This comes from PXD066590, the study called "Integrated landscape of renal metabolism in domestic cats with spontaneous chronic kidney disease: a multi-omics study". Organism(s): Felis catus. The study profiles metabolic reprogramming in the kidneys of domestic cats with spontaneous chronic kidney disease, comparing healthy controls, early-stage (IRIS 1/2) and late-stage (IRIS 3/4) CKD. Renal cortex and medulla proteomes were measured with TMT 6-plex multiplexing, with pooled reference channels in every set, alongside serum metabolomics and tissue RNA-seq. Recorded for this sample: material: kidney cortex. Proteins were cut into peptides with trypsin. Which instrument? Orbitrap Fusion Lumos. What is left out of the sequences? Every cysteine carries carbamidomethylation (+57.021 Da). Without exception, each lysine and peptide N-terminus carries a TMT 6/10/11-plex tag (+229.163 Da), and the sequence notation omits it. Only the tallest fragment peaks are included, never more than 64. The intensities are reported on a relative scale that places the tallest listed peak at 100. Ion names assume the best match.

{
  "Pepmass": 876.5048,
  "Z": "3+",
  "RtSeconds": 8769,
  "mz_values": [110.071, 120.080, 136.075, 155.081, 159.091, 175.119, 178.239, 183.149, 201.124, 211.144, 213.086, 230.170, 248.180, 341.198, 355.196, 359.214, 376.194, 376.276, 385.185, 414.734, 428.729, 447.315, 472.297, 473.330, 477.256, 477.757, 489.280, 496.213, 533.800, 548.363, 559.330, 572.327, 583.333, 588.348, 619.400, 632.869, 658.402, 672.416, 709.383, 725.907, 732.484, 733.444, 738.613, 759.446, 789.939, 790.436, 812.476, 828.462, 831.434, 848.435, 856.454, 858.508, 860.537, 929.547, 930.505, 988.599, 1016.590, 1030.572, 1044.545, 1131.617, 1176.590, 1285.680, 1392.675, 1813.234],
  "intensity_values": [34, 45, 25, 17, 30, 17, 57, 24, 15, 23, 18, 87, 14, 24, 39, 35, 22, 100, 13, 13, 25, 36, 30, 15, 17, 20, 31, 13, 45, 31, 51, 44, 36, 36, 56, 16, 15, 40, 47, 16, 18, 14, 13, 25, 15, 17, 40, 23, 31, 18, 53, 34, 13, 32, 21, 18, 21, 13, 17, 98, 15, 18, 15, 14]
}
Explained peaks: whole tag (230.170), y1 (376.276), QQQ internal (385.185), y2 (447.315), y3 (548.363), y4 (619.400), b4 (658.402), y5 (732.484), b5 (759.446), b6 (858.508), y6 (860.537), b7 (929.547), y7 (988.599), b8 (1016.590), b9 (1131.617), b11 (1285.680)
Leading candidate: LLSDTVASDPGILQQQLATAK (very strong, 99%)
Modified residues: only the fixed ones
Calculated monoisotopic mass: 2626.4947 Da
Protein: Microtubule actin crosslinking factor 1 (MACF1, A0ABI8AGN4)
Protein's organism: Felis catus
Residues whose order the peaks leave open: L1-D4, P10-G11, I12-Q14